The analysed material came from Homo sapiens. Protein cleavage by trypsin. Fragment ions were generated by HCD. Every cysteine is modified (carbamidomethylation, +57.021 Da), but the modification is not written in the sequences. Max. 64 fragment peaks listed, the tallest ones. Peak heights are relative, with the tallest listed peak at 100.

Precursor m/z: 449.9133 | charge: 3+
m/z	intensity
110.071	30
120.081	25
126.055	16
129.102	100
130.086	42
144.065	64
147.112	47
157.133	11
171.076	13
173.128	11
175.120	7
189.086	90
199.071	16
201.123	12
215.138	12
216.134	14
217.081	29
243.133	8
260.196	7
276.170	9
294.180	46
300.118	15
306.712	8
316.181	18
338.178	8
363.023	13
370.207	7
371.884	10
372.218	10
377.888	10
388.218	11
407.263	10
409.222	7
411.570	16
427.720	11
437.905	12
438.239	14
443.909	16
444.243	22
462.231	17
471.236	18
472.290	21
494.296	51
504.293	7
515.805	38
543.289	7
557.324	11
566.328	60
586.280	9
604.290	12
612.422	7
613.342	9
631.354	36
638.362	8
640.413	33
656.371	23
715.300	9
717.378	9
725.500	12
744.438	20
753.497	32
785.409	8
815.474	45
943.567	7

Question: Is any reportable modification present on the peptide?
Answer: No, there is none to report.

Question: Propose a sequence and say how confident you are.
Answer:
1) DTTSKAIHSIFK (0.99)

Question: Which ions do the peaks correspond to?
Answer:
  147.112 y1
  294.180 y2
  407.263 y3
  494.296 y4
  631.354 y5
  316.181 y5 2+
  744.438 y6
  815.474 y7
  943.567 y8
  472.290 y8 2+
  515.805 y9 2+
  566.328 y10 2+
  377.888 y10 3+
  411.570 y11 3+
  217.081 b2
  604.290 b6
  717.378 b7
  427.720 b8 2+
  471.236 b9 2+
  129.102 y1-H2O
  130.086 y1-NH3
  276.170 y2-H2O
  613.342 y5-H2O
  557.324 y10-H2O 2+
  199.071 b2-H2O
  300.118 b3-H2O
  586.280 b6-H2O
  462.231 b9-H2O 2+
  189.086 a2
  443.909 prec-H2O 3+
  173.128 internal-SI-CO
  201.123 internal-SI
  216.134 internal-SK
  338.178 internal-IHS
  388.218 internal-TSKA
  110.071 immonium H
  120.081 immonium F
  444.243 prec-H2O 3+ M+1